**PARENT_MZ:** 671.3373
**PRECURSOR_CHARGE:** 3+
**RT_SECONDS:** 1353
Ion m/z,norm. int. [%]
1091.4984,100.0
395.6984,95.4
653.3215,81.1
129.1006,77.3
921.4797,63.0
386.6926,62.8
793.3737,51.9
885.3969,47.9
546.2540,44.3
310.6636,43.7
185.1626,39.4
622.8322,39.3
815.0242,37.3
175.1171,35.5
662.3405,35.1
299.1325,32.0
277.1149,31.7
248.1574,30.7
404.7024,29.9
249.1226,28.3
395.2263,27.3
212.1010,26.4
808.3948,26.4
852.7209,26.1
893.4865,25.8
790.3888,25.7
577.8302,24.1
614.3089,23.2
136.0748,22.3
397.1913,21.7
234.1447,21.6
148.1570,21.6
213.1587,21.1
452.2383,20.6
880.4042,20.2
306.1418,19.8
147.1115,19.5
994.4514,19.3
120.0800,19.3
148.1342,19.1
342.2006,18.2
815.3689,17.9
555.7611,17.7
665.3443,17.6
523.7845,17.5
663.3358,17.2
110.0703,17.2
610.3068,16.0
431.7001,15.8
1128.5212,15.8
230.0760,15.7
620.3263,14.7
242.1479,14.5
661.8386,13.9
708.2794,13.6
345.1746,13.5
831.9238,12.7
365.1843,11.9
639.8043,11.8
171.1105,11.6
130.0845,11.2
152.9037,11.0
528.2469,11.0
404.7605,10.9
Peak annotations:
ion	m/z
immonium H	110.0703
immonium F	120.0800
y1	175.1171
int PN	212.1010
int TF	249.1226
int FE	277.1149
int PNS	299.1325
b6^2	310.6636
b7-H2O^2	345.1746
b8-H2O^2	395.6984
y7^2	397.1913
b8^2	404.7024
y8-H2O^2	431.7001
y10^2	546.2540
b12^2	610.3068
b6	620.3263
y12^2	653.3215
b8-H2O	790.3888
y7	793.3737
b8	808.3948
y8	880.4042
a9	893.4865
b9	921.4797
y9	994.4514
y10	1091.4984
Possible identities:
1. RAHSPASTLPNSPGSTFER, confident
Mods: none | Chemical formula: C85H134N28O29 | Monoisotopic mass: 2010.9872 Da | Precursor mass error: +1.4 ppm | Explained intensity: 50% | Bond coverage: 8 of 18 | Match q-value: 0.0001 | Observed mass: 2010.990 Da

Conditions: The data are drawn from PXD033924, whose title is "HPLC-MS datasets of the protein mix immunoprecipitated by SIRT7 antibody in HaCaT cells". Source organism: Homo sapiens. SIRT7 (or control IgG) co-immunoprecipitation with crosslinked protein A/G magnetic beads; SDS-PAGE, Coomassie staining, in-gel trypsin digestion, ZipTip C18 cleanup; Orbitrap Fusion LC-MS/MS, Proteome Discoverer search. Experimental condition: strain: HaCaT; material: keratinocyte cell lysate; medium: DMEM with 10% fetal bovine serum. The digestion used trypsin. MS instrument: Orbitrap Fusion | fragmentation: HCD.